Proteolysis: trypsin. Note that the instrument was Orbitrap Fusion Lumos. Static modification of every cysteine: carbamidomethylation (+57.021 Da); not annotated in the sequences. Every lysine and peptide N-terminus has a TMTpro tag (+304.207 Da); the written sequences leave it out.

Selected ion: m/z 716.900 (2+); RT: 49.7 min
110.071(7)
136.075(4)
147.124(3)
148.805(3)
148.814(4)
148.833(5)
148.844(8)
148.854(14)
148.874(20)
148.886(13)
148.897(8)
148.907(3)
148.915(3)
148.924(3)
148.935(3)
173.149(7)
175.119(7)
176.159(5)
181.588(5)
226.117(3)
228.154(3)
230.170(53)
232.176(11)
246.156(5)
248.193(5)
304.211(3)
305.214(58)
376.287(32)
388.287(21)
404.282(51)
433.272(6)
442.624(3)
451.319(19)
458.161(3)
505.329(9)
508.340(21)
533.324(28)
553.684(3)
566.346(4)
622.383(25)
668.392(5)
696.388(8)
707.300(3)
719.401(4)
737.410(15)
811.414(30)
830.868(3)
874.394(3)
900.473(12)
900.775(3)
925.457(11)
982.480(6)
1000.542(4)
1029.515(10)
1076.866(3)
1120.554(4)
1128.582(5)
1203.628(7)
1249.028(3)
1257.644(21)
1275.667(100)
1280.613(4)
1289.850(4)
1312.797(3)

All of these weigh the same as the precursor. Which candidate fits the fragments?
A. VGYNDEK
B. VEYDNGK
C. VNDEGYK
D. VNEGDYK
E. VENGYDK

B; VEYDNGK. Tally of matched b and y ions: 4 for A, 12 for B, 4 for C, 4 for D and 7 for E.

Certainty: 0.99
Annotation: 305.214 intact tag, 404.282 b1, 376.287 a1, 811.414 b4, 533.324 b2, 622.383 y3, 508.340 y2, 451.319 y1, 737.410 y4, 900.473 y5, 925.457 b5, 1029.515 y6, 505.329 a2, 696.388 b3, 982.480 b6, 668.392 a3, 719.401 y4-H2O, 136.075 imm. Y